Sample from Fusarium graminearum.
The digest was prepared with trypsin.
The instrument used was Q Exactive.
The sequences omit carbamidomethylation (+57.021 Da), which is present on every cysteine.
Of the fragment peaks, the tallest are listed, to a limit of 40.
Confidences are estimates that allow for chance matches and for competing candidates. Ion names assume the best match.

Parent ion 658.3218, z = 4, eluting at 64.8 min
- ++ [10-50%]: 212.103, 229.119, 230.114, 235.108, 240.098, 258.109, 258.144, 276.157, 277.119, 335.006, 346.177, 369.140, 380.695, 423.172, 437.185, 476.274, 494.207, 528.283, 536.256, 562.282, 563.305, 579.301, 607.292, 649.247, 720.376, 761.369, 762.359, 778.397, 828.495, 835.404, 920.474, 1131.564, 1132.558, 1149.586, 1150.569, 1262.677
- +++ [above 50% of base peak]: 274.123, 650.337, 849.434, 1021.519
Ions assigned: QT-H2O internal at 212.10; LD internal at 229.12; QT internal at 230.11; EQ-H2O internal at 240.10; EQ internal at 258.11; y2-H2O at 258.14; b2 at 274.12; y2 at 276.16; FE internal at 277.12; y7-H2O²⁺ at 380.70; CYV internal at 423.17; b3 at 437.19; y4 at 476.27; CYVA internal at 494.21; b4 at 536.26; y5 at 563.31; a5 at 579.30; b5 at 607.29; y6 at 650.34; b6 at 720.38; y7-NH3 at 761.37; y7 at 778.40; b7 at 835.40; y8 at 849.43; y9 at 920.47; y10 at 1021.52; y11-H2O at 1131.56; y11-NH3 at 1132.56; y11 at 1149.59
Likeliest peptide: LCYVALDFEQEIQTAAQSSSLEK (very high)
Modifications: only the fixed ones
Calculated mass: 2629.2581 Da
Precursor error: -0.0 ppm
Bonds covered: 15 of 22
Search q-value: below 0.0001
Species: Gibberella zeae
Precursor neutral mass: 2629.258 Da